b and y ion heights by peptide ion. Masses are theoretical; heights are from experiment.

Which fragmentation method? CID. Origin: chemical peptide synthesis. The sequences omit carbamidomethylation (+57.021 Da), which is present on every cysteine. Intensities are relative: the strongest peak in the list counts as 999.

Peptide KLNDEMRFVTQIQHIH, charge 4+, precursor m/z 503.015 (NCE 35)
156.077	88	y1
203.614	30	y3²⁺
216.459	2	y5³⁺
236.132	1	b4²⁺
242.186	23	b2
259.145	81	y6³⁺
267.643	24	y4²⁺
269.161	82	y2
292.828	2	y7³⁺
296.485	2	b7³⁺
300.653	8	b5²⁺
324.185	89	y5²⁺
325.851	8	y8³⁺
356.229	6	b3
366.173	3	b6²⁺
374.873	9	y9³⁺
378.531	3	b9³⁺
388.214	16	y6²⁺
406.220	324	y3
412.213	59	b10³⁺
426.907	13	y10³⁺
438.738	41	y7²⁺
444.224	34	b7²⁺
454.899	34	b11³⁺
470.587	715	y11³⁺
471.256	424	b4
488.272	129	y8²⁺
492.594	77	b12³⁺
513.601	161	y12³⁺
534.278	301	y4
535.280	95	b13³⁺
551.944	27	y13³⁺
561.806	27	y9²⁺
567.292	300	b9²⁺
580.966	211	b14³⁺
589.958	178	y14³⁺
600.299	243	b5
617.816	294	b10²⁺
627.653	236	y15³⁺
639.857	15	y10²⁺
647.362	247	y5
681.845	999	b11²⁺
705.377	37	y11²⁺
731.339	15	b6
738.387	177	b12²⁺
769.898	45	y12²⁺
775.421	31	y6
802.417	77	b13²⁺
827.412	74	y13²⁺
870.946	55	b14²⁺
876.469	49	y7
884.433	46	y14²⁺
887.440	7	b7
927.488	1	b15²⁺
975.537	6	y8
1034.509	2	b8
1122.605	4	y9
1133.577	4	b9
1234.625	6	b10
1362.683	2	b11
1475.767	1	b12

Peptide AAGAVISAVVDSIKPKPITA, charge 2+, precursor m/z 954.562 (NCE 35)
271.140	21	b4
304.187	2	y3
370.208	138	b5
401.239	343	y4
483.293	161	b6
529.334	85	y5
535.316	3	y10²⁺
570.325	74	b7
584.850	25	y11²⁺
626.387	999	y6
634.385	13	y12²⁺
641.362	229	b8
690.398	4	b15²⁺
713.419	107	y14²⁺
740.430	388	b9
754.446	846	b16²⁺
754.482	846	y7
769.961	311	y15²⁺
819.495	167	y16²⁺
839.499	264	b10
859.514	46	b18²⁺
867.566	200	y8
883.525	199	y18²⁺
910.038	54	b19²⁺
919.043	97	y19²⁺
1041.557	138	b12
1069.625	700	y10
1154.642	159	b13
1168.694	899	y11
1267.762	583	y12
1282.737	59	b14
1338.799	341	y13
1379.789	25	b15
1425.831	737	y14
1507.884	488	b16
1538.915	335	y15
1604.937	3	b17
1637.984	40	y16
1766.042	7	y18

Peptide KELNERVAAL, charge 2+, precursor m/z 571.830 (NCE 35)
203.139	60	y2
258.145	72	b2
265.176	1	y5²⁺
274.176	11	y3
307.661	4	b5²⁺
371.229	77	b3
373.245	24	y4
385.711	36	b6²⁺
435.246	86	b7²⁺
443.261	1	y8²⁺
470.764	427	b8²⁺
485.272	21	b4
506.283	999	b9²⁺
507.783	30	y9²⁺
529.346	168	y5
614.314	39	b5
658.388	142	y6
770.416	58	b6
772.431	316	y7
869.484	53	b7
885.515	756	y8
940.521	63	b8
1011.558	37	b9
1014.558	771	y9

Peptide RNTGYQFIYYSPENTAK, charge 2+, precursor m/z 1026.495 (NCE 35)
319.198	27	y3
372.199	12	b3
429.220	12	b4
433.241	120	y4
455.219	3	y8²⁺
490.751	6	b8²⁺
562.283	26	y5
572.283	14	b9²⁺
592.284	60	b5
593.293	19	y10²⁺
659.336	474	y6
697.330	4	b11²⁺
720.342	147	b6
730.856	2	y12²⁺
745.857	18	b12²⁺
746.368	418	y7
810.378	13	b13²⁺
812.388	7	y13²⁺
867.400	182	b14²⁺
867.411	182	b7
891.423	61	y15²⁺
909.431	325	y8
917.923	42	b15²⁺
953.442	113	b16²⁺
980.495	999	b8
1072.495	594	y9
1143.558	500	b9
1185.579	110	y10
1306.621	851	b10
1332.647	100	y11
1393.654	906	b11
1460.706	36	y12
1490.706	4	b12
1619.749	227	b13
1623.769	12	y13
1680.790	9	y14
1733.792	70	b14
1781.838	14	y15
1834.839	64	b15
1905.877	58	b16

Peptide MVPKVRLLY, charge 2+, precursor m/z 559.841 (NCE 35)
182.081	7	y1
231.116	25	b2
295.165	5	y2
328.169	1	b3
332.213	1	y5²⁺
356.220	2	b6²⁺
396.261	13	y6²⁺
408.249	1	y3
412.762	2	b7²⁺
444.787	999	y7²⁺
456.264	3	b4
469.304	11	b8²⁺
494.321	12	y8²⁺
564.350	10	y4
663.419	80	y5
711.433	3	b6
791.514	21	y6
824.518	4	b7
888.567	174	y7
937.602	4	b8
987.635	2	y8